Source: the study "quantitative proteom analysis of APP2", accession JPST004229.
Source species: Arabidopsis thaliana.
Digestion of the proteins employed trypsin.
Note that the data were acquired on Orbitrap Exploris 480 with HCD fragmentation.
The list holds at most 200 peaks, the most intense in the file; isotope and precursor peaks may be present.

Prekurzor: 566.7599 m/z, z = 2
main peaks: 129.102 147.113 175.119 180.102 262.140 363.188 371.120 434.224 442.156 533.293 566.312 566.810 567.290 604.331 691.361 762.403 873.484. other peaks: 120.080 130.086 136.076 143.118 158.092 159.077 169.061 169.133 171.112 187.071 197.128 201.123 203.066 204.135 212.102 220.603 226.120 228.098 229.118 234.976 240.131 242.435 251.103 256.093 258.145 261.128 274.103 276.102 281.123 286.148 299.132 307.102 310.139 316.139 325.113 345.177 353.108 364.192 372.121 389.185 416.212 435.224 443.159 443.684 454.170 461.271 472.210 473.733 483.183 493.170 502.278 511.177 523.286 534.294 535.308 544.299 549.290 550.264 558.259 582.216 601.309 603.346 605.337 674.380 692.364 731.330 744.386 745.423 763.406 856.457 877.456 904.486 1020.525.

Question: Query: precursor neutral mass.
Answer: M = (m/z − 1.00728) × 2 = 1131.505 Da.

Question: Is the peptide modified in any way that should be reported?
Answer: Yes, it has cyclisation to pyroglutamate on the N-terminus.

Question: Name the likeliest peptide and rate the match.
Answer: [Gln->pyro-Glu]-QGSDASAVATDK
Match confidence: 99%
Competing matches: none close

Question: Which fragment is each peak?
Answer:
  371.12 b(4)
  691.36 y(7)
  434.22 y(4)
  129.10 y(1)-H2O
  604.33 y(6)
  147.11 y(1)
  363.19 y(3)
  533.29 y(5)
  442.16 b(5)
  262.14 y(2)
  762.40 y(8)
  511.18 b(6)-H2O
  353.11 b(4)-H2O
  130.09 y(1)-NH3
  256.09 b(3)
  534.29 y(5) iso1
  692.36 y(7) iso1
  582.22 b(7)-H2O
  228.10 a(3)
  605.34 y(6) iso1
  159.08 internal AS
  169.06 b(2)
  258.15 internal SAV
  345.18 y(3)-H2O
  364.19 y(3) iso1
  274.10 internal SDA
  416.21 y(4)-H2O
  171.11 internal AV
  435.22 y(4) iso1
  372.12 b(4) iso1
  744.39 y(8)-H2O
  763.41 y(8) iso1
  203.07 internal SD
  443.16 b(5) iso1
  143.12 internal AV-CO
  187.07 internal DA
Probably co-isolated: IM[Oxidation]QAAAASNLK (2+), giving b(2) 261.13, b(3) 389.19, y(4) 461.27, y(6) 603.35, y(7) 674.38, y(8) 745.42, y(9) 873.48